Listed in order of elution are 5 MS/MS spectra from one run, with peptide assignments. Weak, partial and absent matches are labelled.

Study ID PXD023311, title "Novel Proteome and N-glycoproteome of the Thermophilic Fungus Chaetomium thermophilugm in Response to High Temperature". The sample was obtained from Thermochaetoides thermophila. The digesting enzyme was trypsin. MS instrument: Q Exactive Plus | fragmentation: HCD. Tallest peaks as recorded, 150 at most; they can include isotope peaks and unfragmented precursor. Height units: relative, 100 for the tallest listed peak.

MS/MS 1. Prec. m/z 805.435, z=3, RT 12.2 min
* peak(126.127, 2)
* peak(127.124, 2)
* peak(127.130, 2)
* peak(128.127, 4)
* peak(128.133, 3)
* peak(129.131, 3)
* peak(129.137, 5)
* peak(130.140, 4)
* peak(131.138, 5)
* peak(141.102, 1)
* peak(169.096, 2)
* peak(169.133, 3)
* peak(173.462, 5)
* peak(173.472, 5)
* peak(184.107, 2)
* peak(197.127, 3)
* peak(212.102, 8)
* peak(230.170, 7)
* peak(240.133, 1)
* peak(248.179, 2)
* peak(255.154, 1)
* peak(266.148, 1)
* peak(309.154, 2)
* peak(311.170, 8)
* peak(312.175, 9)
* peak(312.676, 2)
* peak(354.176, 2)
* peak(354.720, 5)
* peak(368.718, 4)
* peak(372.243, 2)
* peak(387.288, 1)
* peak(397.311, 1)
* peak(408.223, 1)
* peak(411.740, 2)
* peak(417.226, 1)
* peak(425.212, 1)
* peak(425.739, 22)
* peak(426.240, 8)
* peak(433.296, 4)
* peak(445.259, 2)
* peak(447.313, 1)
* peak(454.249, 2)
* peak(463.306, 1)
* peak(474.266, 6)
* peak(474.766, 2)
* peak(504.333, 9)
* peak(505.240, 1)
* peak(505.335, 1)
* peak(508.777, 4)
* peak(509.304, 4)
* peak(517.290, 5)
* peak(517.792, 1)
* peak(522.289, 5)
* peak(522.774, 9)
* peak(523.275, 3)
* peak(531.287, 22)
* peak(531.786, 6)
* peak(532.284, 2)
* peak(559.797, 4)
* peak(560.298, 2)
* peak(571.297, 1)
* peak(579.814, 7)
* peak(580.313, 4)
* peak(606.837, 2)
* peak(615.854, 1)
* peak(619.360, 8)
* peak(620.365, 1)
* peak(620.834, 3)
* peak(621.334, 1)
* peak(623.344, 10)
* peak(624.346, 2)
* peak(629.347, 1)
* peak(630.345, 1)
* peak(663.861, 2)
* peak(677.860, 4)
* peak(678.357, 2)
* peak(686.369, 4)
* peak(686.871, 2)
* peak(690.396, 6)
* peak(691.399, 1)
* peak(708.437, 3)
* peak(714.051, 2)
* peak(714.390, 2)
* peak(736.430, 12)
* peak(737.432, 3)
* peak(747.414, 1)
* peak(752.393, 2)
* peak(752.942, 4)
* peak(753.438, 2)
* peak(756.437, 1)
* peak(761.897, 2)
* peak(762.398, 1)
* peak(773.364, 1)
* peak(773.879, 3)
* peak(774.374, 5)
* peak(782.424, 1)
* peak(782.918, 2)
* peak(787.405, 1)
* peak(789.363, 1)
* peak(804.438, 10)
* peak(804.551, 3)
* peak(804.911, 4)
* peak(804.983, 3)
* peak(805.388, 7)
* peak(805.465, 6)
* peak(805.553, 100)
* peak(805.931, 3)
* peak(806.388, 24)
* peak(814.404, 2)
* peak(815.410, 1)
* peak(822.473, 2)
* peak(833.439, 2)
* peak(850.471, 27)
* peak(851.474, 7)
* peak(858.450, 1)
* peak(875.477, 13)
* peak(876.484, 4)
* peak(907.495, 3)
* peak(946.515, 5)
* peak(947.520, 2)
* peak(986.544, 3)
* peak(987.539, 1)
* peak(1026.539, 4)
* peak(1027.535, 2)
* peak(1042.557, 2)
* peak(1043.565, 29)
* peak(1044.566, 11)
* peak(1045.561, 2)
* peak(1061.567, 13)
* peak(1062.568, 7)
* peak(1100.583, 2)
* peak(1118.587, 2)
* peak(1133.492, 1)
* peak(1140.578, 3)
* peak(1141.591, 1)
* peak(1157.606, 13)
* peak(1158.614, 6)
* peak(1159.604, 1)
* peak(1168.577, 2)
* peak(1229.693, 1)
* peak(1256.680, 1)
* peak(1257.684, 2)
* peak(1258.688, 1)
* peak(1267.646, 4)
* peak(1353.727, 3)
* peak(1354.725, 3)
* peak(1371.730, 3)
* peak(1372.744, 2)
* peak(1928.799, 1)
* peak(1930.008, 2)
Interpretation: (tmt)-AAHNINPNPVNPAANAD(cam)AK(tmt)
How sure: medium, 65%
Other candidates: anything else - very low, 35%
Neutral mass: 2413.283 Da
Assignments:
  126.127 reporter ion
  127.124 reporter ion
  127.130 reporter ion
  128.127 reporter ion
  128.133 reporter ion
  129.131 reporter ion
  129.137 reporter ion
  130.140 reporter ion
  131.138 reporter ion
  141.102 PA-CO internal
  169.096 PA internal
  169.133 PV-CO internal
  184.107 NP-CO internal
  197.127 PV internal
  212.102 NP internal
  230.170 intact tag
  240.133 PAA internal
  255.154 b3²⁺
  309.154 PNP internal
  311.170 NPV internal
  312.175 b4²⁺
  312.676 b4²⁺ isotope
  354.176 NPAA internal
  368.718 b5²⁺
  372.243 b2
  408.223 PNPV internal
  417.226 b6-NH3²⁺
  425.212 NPVN internal
  425.739 b6²⁺
  426.240 b6²⁺ isotope
  447.313 y2
  474.266 b7²⁺
  474.766 b7²⁺ isotope
  509.304 b3
  522.289 y8²⁺
  522.774 b8-NH3²⁺
  523.275 b8-NH3²⁺ isotope
  531.287 b8²⁺
  531.786 b8²⁺ isotope
  532.284 b8²⁺ 2nd isotope
  571.297 b9-NH3²⁺
  579.814 b9²⁺
  580.313 b9²⁺ isotope
  619.360 y3
  620.365 y3 isotope
  620.834 b10-NH3²⁺
  621.334 b10-NH3²⁺ isotope
  623.344 b4
  624.346 b4 isotope
  629.347 b10²⁺
  677.860 b11-NH3²⁺
  678.357 b11-NH3²⁺ isotope
  686.369 b11²⁺
  686.871 b11²⁺ isotope
  690.396 y4
  691.399 y4 isotope
  708.437 a5
  736.430 b5
  737.432 b5 isotope
  761.897 b13-NH3²⁺
  762.398 b13-NH3²⁺ isotope
  782.918 y13²⁺
  822.473 a6
  833.439 b6-NH3
  850.471 b6
  851.474 b6 isotope
  858.450 y6-NH3
  875.477 y6
  876.484 y6 isotope
  946.515 y7
  947.520 y7 isotope
  1026.539 y8-NH3
  1027.535 y8-NH3 isotope
  1043.565 y8
  1044.566 y8 isotope
  1045.561 y8 2nd isotope
  1061.567 b8
  1062.568 b8 isotope
  1140.578 y9-NH3
  1141.591 y9-NH3 isotope
  1157.606 y9
  1158.614 y9 isotope
  1229.693 a10
  1256.680 y10
  1257.684 b10
  1258.688 b10 isotope
  1353.727 y11
  1354.725 y11 isotope
  1371.730 b11
  1372.744 b11 isotope

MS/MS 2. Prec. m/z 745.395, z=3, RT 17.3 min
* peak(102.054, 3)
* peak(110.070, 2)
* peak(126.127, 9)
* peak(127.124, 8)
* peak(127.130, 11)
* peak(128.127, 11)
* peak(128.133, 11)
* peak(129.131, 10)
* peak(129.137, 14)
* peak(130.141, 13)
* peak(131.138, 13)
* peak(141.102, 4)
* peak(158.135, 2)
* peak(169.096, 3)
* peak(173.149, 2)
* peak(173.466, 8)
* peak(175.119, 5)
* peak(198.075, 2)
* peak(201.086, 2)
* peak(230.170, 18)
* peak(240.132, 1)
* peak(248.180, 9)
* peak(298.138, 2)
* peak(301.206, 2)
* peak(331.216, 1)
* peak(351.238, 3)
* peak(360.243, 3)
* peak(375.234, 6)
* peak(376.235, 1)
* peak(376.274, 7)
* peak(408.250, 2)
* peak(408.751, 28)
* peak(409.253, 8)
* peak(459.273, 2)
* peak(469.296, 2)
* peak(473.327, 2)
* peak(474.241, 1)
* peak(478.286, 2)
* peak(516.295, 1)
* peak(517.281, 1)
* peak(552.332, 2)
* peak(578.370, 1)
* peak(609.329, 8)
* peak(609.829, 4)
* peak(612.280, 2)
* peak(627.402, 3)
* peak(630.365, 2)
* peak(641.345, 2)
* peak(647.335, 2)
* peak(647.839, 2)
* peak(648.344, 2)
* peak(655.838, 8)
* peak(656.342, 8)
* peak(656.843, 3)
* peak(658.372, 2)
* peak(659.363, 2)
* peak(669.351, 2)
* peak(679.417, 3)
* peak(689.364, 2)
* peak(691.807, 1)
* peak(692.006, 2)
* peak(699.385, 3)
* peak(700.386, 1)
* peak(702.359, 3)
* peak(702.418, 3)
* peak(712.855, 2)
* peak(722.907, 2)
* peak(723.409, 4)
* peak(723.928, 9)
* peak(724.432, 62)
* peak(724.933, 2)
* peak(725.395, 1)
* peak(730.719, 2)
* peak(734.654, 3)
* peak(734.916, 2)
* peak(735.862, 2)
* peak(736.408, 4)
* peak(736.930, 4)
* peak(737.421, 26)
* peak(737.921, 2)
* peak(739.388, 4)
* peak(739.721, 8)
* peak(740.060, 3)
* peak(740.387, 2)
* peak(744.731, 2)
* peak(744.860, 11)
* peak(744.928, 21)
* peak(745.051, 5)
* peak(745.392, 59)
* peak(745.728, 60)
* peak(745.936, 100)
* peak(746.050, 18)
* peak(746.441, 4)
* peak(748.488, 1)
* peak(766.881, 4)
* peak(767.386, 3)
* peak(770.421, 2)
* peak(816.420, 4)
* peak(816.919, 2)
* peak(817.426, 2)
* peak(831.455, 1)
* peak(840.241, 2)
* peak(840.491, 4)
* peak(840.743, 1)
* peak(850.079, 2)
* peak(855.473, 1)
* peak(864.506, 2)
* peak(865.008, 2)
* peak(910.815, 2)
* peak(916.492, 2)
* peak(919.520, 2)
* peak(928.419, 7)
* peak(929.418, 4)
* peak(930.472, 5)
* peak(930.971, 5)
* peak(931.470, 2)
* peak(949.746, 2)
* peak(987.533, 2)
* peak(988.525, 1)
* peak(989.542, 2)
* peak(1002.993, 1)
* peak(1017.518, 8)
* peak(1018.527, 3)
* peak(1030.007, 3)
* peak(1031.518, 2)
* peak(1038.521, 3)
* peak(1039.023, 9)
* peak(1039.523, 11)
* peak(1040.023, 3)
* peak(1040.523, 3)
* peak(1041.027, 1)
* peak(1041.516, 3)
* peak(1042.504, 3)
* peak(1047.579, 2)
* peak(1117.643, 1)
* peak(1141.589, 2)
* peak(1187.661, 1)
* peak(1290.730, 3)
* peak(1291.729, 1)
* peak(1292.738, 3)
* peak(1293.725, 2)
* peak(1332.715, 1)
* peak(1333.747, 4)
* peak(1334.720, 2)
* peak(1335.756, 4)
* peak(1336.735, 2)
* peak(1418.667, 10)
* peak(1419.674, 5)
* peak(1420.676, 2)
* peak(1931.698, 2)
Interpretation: (tmt)-NK(tmt)N(deam)TNADGEEVLDTVR
How sure: high, 98%
Mods: a TMT 6/10/11-plex tag on the N-terminus, a TMT 6/10/11-plex tag on K2 and deamidation on N3 | Molecular formula: C87[13C]8H158N24[15N]2O35 | Explained intensity: 42% | Protein: Uncharacterized protein (CTHT_0060070, G0SEX8) | Residues: 219-234 | Neutral mass: 2233.163 Da
Assignments:
  102.054 Imm-E
  126.127 reporter ion
  127.124 reporter ion
  127.130 reporter ion
  128.127 reporter ion
  128.133 reporter ion
  129.131 reporter ion
  129.137 reporter ion
  130.141 reporter ion
  131.138 reporter ion
  175.119 y1
  230.170 intact tag
  351.238 b2²⁺
  375.234 y3
  376.235 y3 isotope
  408.751 b3²⁺
  409.253 b3²⁺ isotope
  459.273 b4²⁺
  516.295 b5²⁺
  609.329 b7²⁺
  609.829 b7²⁺ isotope
  702.359 b9²⁺
  702.418 y6
  739.388 precursor-H2O³⁺
  739.721 precursor-NH3³⁺
  740.060 precursor-NH3³⁺ isotope
  745.392 precursor³⁺
  745.728 precursor³⁺ isotope
  766.881 b10²⁺
  767.386 b10²⁺ isotope
  816.420 b11²⁺
  816.919 b11²⁺ isotope
  817.426 b11²⁺ 2nd isotope
  831.455 y7
  930.472 b13²⁺
  930.971 b13²⁺ isotope
  931.470 b13²⁺ 2nd isotope
  1017.518 y9
  1018.527 y9 isotope
  1418.667 y13
  1419.674 y13 isotope
  1420.676 y13 2nd isotope

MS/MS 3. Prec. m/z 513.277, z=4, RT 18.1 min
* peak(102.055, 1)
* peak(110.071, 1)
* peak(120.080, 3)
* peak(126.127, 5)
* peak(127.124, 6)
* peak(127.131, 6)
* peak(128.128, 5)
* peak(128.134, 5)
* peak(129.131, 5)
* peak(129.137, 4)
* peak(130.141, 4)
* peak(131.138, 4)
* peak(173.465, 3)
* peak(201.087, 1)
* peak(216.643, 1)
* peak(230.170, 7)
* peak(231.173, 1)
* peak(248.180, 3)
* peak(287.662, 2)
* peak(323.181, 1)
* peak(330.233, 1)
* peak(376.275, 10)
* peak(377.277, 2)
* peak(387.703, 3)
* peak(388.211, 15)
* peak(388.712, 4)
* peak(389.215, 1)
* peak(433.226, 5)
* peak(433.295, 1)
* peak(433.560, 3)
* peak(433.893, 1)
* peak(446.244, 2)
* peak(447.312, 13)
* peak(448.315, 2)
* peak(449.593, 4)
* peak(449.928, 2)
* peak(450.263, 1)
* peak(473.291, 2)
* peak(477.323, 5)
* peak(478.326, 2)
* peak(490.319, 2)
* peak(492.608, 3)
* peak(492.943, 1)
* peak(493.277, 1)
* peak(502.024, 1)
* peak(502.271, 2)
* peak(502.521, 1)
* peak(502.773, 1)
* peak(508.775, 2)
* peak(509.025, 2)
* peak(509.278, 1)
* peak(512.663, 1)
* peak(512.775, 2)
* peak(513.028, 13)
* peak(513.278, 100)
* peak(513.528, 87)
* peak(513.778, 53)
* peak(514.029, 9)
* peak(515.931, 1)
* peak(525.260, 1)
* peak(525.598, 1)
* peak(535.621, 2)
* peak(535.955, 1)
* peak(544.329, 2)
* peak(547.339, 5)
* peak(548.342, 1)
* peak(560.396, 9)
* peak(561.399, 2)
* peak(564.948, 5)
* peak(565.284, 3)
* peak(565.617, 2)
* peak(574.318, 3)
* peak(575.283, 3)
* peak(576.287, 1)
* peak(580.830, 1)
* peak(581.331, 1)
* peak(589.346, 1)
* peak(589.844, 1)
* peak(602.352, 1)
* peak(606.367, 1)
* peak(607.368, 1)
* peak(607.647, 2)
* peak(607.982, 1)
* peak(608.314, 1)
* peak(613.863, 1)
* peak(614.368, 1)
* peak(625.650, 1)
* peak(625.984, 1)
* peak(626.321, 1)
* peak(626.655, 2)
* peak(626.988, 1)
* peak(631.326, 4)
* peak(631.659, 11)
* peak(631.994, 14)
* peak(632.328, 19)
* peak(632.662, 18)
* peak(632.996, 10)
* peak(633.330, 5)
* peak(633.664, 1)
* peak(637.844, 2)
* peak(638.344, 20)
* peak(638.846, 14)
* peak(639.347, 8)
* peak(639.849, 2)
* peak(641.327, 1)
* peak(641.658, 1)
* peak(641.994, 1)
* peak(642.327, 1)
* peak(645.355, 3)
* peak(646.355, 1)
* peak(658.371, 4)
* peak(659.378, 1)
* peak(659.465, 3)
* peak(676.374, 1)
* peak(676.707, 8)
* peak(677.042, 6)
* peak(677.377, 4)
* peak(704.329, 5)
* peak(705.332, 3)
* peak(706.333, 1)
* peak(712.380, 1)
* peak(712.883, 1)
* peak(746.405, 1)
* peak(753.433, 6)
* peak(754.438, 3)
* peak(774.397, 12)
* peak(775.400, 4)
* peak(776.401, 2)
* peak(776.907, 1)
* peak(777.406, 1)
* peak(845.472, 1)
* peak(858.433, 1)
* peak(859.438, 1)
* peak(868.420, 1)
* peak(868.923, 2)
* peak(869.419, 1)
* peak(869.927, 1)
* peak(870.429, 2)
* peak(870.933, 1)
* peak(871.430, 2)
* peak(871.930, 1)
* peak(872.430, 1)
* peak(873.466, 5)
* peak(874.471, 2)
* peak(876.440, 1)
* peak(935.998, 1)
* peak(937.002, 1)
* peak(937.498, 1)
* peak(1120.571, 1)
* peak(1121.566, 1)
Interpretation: (tmt)-SEEEVK(tmt)DFETK(tmt) and a sodium ion in place of a proton (+21.982 Da), position not fixed by the fragments
How sure: fairly high, 90%
Protein: Translationally-controlled tumor protein homolog (CTHT_0070020, G0SHH3) | Residues: 105-115 | Neutral mass: 2049.079 Da
Assignments:
  102.055 Imm-E
  120.080 Imm-F
  126.127 reporter ion
  127.124 reporter ion
  127.131 reporter ion
  128.128 reporter ion
  128.134 reporter ion
  129.131 reporter ion
  129.137 reporter ion
  130.141 reporter ion
  131.138 reporter ion
  230.170 intact tag
  231.173 intact tag isotope
  376.275 y1
  377.277 y1 isotope
  388.211 y4²⁺
  388.712 y4²⁺ isotope
  389.215 y4²⁺ 2nd isotope
  446.244 b2
  449.593 y7³⁺
  449.928 y7³⁺ isotope
  450.263 y7³⁺ 2nd isotope
  477.323 y2
  478.326 y2 isotope
  492.608 y8³⁺
  492.943 y8³⁺ isotope
  493.277 y8³⁺ 2nd isotope
  508.775 precursor-H2O⁴⁺
  509.025 precursor-NH3⁴⁺
  509.278 precursor-NH3⁴⁺ isotope
  513.278 precursor⁴⁺
  513.528 precursor⁴⁺ isotope
  513.778 precursor⁴⁺ 2nd isotope
  514.029 precursor⁴⁺ 3rd isotope
  535.621 y9³⁺
  535.955 y9³⁺ isotope
  575.283 b3
  576.287 b3 isotope
  580.830 b6²⁺
  581.331 b6²⁺ isotope
  638.344 b7²⁺
  638.846 b7²⁺ isotope
  639.347 b7²⁺ 2nd isotope
  639.849 b7²⁺ 3rd isotope
  704.329 b4
  705.332 b4 isotope
  706.333 b4 2nd isotope

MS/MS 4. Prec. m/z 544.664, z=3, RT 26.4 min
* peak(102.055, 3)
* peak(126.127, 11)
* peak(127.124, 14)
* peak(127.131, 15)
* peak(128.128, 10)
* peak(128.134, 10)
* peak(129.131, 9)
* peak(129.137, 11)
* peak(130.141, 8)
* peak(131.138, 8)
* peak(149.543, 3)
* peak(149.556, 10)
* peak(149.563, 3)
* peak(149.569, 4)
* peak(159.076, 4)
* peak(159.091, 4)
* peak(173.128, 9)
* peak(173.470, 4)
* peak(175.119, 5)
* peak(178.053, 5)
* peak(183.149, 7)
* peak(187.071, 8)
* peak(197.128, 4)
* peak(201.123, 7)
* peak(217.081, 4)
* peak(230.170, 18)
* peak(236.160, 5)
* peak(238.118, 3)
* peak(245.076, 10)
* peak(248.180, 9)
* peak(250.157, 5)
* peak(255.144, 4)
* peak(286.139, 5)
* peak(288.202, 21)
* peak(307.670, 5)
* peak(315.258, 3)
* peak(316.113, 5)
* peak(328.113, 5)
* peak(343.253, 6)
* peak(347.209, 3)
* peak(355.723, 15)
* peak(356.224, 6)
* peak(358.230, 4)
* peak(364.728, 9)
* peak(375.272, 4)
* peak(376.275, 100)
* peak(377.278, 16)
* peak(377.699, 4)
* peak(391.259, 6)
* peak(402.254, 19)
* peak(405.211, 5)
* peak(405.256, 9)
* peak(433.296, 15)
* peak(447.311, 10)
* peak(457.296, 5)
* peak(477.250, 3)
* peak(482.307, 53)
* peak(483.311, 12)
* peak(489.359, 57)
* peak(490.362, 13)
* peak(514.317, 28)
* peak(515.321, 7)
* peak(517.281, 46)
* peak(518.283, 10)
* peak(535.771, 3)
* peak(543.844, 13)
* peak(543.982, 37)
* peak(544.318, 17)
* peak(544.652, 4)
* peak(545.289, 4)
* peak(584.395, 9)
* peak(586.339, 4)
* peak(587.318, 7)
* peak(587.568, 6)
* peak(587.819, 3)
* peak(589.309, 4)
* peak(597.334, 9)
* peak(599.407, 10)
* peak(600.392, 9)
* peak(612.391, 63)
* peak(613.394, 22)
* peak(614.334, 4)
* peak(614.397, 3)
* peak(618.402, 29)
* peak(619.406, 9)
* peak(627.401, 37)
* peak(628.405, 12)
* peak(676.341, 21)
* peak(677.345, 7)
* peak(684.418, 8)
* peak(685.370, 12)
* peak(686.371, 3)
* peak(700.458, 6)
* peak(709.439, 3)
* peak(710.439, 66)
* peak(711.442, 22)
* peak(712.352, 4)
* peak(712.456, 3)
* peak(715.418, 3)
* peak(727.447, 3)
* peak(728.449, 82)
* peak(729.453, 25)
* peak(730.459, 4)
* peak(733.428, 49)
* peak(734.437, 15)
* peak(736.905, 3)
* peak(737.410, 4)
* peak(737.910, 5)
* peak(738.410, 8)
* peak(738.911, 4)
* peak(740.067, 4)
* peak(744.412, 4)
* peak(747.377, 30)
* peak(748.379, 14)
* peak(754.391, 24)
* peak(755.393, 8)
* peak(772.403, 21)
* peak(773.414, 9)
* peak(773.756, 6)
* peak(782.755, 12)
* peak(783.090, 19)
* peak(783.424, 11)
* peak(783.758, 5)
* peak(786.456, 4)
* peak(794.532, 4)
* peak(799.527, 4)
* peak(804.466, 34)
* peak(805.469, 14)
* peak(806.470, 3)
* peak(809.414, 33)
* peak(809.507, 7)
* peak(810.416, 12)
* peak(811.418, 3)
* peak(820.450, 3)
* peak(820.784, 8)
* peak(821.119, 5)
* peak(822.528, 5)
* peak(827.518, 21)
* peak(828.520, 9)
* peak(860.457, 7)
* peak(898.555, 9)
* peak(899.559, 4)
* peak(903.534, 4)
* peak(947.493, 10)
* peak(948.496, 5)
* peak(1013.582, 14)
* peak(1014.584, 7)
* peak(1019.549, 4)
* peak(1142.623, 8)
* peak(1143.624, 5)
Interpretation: (tmt)-LNGLTVADEIK(tmt) via the M+1 peak
How sure: high, 99%
Mods: a TMT 6/10/11-plex tag on the N-terminus and a TMT 6/10/11-plex tag on K11 | Molecular formula: C67[13C]8H129N15[15N]2O22 | Explained intensity: 51% | Protein: Putative ribosome associated protein (CTHT_0006310, G0RYD6) | Residues: 410-420 | Neutral mass: 1630.970 Da (M+1 peak)
Assignments:
  102.055 Imm-E
  126.127 reporter ion
  127.124 reporter ion
  127.131 reporter ion
  128.128 reporter ion
  128.134 reporter ion
  129.131 reporter ion
  129.137 reporter ion
  130.141 reporter ion
  131.138 reporter ion
  159.076 AD-CO internal
  173.128 TV-CO internal
  187.071 AD internal
  201.123 TV internal
  217.081 DE-CO internal
  230.170 intact tag
  245.076 DE internal
  286.139 VAD internal
  315.258 a1
  316.113 ADE internal
  343.253 b1
  376.275 y1
  377.278 y1 isotope
  457.296 b2
  489.359 y2
  490.362 y2 isotope
  514.317 b3
  515.321 b3 isotope
  599.407 a4
  600.392 y3-H2O
  618.402 y3
  619.406 y3 isotope
  627.401 b4
  628.405 b4 isotope
  700.458 a5
  710.439 b5-H2O
  711.442 b5-H2O isotope
  715.418 y4-H2O
  728.449 b5
  729.453 b5 isotope
  730.459 b5 2nd isotope
  733.428 y4
  734.437 y4 isotope
  786.456 y5-H2O
  799.527 a6
  804.466 y5
  805.469 y5 isotope
  806.470 y5 2nd isotope
  809.507 b6-H2O
  827.518 b6
  828.520 b6 isotope
  898.555 b7
  899.559 b7 isotope
  903.534 y6
  1013.582 b8
  1014.584 b8 isotope
  1142.623 b9
  1143.624 b9 isotope

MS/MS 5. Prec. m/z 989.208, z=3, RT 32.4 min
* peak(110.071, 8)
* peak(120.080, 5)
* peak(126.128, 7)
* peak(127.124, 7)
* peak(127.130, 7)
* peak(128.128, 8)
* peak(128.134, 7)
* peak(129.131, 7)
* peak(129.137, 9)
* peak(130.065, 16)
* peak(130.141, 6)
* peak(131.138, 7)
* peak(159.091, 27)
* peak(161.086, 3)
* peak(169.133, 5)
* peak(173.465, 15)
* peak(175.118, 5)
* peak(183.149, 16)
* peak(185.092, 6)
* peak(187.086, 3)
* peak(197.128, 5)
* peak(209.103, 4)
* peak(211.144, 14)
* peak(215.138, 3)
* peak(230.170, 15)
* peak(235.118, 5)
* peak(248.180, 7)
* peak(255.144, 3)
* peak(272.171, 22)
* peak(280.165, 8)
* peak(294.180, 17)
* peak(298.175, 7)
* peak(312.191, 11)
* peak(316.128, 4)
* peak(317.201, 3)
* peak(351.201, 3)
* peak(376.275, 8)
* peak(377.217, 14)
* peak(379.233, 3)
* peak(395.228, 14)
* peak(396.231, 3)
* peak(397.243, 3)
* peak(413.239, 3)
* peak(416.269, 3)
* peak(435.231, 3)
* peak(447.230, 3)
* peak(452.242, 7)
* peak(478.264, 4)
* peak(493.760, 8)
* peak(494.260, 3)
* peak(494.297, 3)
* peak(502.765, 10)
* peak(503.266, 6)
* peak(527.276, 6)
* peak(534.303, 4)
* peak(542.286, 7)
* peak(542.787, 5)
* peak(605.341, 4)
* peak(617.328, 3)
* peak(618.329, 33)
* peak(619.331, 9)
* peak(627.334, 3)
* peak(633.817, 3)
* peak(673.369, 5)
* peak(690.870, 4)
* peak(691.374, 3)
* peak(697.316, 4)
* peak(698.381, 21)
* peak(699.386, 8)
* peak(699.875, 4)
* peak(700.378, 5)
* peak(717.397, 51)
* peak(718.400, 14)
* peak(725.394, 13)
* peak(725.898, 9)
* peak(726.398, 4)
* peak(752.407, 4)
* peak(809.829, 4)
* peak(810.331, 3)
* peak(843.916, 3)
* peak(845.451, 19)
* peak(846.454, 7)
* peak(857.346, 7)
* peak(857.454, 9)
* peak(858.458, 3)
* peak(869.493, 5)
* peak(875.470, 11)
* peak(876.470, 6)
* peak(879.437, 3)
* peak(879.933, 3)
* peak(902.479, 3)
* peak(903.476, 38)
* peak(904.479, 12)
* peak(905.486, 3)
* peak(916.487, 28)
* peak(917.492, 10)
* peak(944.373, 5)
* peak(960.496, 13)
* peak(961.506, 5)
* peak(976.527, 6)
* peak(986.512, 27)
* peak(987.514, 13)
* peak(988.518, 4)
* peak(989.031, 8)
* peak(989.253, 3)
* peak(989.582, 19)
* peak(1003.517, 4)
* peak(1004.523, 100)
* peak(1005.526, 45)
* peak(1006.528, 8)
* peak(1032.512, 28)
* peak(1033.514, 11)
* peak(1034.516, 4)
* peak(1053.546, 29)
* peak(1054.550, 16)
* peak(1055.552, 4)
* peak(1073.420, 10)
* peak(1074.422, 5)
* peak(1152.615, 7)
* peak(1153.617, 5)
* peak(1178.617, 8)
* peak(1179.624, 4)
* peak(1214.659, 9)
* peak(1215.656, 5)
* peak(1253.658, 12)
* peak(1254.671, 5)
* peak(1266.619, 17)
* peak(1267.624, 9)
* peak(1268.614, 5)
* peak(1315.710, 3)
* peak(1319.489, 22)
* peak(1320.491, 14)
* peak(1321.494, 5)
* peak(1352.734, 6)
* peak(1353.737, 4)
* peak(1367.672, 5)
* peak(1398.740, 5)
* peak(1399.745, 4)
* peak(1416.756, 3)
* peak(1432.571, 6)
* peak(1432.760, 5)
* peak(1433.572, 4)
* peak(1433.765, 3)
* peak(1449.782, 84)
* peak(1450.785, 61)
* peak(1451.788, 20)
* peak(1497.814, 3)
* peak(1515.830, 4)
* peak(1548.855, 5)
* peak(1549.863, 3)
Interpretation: (tmt)-SVSDVWTPITTVPVTVHAFPSLEPR via the M+1 peak
How sure: high, 99%
Mods: a TMT 6/10/11-plex tag on the N-terminus | Molecular formula: C134[13C]4H215N32[15N]O39 | Explained intensity: 70% | Protein: Large ribosomal subunit protein uL4m (CTHT_0028910, G0S7V1) | Residues: 60-84 | Neutral mass: 2964.602 Da (M+1 peak)
Assignments:
  110.071 Imm-H
  120.080 Imm-F
  126.128 reporter ion
  127.124 reporter ion
  127.130 reporter ion
  128.128 reporter ion
  128.134 reporter ion
  129.131 reporter ion
  129.137 reporter ion
  130.141 reporter ion
  131.138 reporter ion
  159.091 Imm-W
  169.133 VP-CO internal
  175.118 y1
  183.149 PI-CO internal
  185.092 PS internal
  197.128 VP internal
  209.103 HA internal
  211.144 PI internal
  215.138 IT internal
  230.170 intact tag
  255.144 y2-NH3
  272.171 y2
  280.165 TVP-H2O internal
  294.180 TPI-H2O internal
  298.175 TVP internal
  312.191 TPI internal
  317.201 b1
  397.243 TVPV internal
  413.239 TPIT internal
  416.269 b2
  527.276 y9²⁺
  534.303 PVTVH internal
  605.341 PVTVHA internal
  618.329 b4
  619.331 b4 isotope
  627.334 y11²⁺
  698.381 y6
  699.386 y6 isotope
  717.397 b5
  718.400 b5 isotope
  725.394 y13²⁺
  725.898 y13²⁺ isotope
  726.398 y13²⁺ 2nd isotope
  845.451 y7
  846.454 y7 isotope
  903.476 b6
  904.479 b6 isotope
  905.486 b6 2nd isotope
  916.487 y8
  917.492 y8 isotope
  976.527 a7
  986.512 b7-H2O
  987.514 b7-H2O isotope
  988.518 b7-H2O 2nd isotope
  1004.523 b7
  1005.526 b7 isotope
  1006.528 b7 2nd isotope
  1053.546 y9
  1054.550 y9 isotope
  1055.552 y9 2nd isotope
  1152.615 y10
  1153.617 y10 isotope
  1214.659 b9
  1215.656 b9 isotope
  1253.658 y11
  1254.671 y11 isotope
  1315.710 b10
  1352.734 y12
  1353.737 y12 isotope
  1398.740 b11-H2O
  1399.745 b11-H2O isotope
  1416.756 b11
  1432.760 y13-NH3
  1433.765 y13-NH3 isotope
  1449.782 y13
  1450.785 y13 isotope
  1451.788 y13 2nd isotope
  1497.814 b12-H2O
  1515.830 b12
  1548.855 y14
  1549.863 y14 isotope